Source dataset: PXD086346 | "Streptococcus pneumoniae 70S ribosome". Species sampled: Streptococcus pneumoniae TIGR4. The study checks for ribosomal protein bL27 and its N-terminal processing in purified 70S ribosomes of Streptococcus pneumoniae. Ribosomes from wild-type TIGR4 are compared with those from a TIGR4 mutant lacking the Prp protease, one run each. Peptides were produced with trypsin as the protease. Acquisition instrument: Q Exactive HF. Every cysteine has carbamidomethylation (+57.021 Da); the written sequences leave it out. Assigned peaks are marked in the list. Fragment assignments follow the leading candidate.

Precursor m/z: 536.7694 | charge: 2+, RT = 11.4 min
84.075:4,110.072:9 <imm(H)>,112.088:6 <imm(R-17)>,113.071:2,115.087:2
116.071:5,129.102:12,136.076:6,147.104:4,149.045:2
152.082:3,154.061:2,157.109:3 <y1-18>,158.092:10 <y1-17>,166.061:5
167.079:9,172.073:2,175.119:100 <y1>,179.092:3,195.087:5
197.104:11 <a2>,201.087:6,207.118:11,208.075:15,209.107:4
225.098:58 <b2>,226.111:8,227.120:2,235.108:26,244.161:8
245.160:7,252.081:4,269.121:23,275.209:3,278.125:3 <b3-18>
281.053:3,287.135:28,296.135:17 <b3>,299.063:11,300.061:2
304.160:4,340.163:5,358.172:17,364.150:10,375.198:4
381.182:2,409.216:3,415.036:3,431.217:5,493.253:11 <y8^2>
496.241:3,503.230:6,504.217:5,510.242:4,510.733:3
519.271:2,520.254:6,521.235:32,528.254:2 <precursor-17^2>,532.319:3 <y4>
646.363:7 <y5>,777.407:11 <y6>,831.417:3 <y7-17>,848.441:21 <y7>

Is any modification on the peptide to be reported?
No, there is none to report.

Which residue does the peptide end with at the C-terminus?
Arginine (R)

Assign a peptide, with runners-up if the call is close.
SHAMNQTKR
Est. probability: 99%

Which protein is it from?
Large ribosomal subunit protein bL28 (rpmB, P66155), residues 19 to 27.